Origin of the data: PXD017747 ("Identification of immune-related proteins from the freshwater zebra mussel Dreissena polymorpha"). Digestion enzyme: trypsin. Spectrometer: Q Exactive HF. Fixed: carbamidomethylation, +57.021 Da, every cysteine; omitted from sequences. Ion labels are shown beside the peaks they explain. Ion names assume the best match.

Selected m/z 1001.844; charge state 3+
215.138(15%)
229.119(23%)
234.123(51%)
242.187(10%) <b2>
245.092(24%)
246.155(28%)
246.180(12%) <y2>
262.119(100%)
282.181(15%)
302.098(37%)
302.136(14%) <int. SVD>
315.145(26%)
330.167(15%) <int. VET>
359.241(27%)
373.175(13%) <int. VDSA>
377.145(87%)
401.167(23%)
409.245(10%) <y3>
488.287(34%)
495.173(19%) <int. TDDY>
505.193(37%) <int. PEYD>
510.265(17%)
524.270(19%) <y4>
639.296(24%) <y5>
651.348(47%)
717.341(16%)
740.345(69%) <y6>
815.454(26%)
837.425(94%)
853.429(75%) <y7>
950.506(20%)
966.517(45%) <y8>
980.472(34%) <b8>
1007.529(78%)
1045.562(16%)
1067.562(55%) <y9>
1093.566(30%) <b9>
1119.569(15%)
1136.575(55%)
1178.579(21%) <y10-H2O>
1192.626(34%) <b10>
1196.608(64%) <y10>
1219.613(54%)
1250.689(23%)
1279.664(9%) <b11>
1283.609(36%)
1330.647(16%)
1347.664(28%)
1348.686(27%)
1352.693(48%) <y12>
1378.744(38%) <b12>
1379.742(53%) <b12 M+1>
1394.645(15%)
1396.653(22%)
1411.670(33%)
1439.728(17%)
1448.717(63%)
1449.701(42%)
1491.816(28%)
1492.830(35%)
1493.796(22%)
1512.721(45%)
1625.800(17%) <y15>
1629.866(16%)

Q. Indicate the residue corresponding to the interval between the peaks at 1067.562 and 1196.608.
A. The residue matching the gap of 129.046 is glutamate (E), residue mass 129.043.

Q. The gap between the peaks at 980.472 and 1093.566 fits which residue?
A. The peaks are 113.094 apart, matching leucine or isoleucine (L/I) with residue mass 113.084.

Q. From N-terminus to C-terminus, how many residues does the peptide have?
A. A total of 27 residues.

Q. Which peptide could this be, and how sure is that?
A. LKFSPEYDIVSVDSAGVETIITDDYVK
ID confidence: 0.99

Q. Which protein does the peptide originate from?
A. Uncharacterized protein (DPMN_108715, A0A9D4K9F4), residues 849 to 875.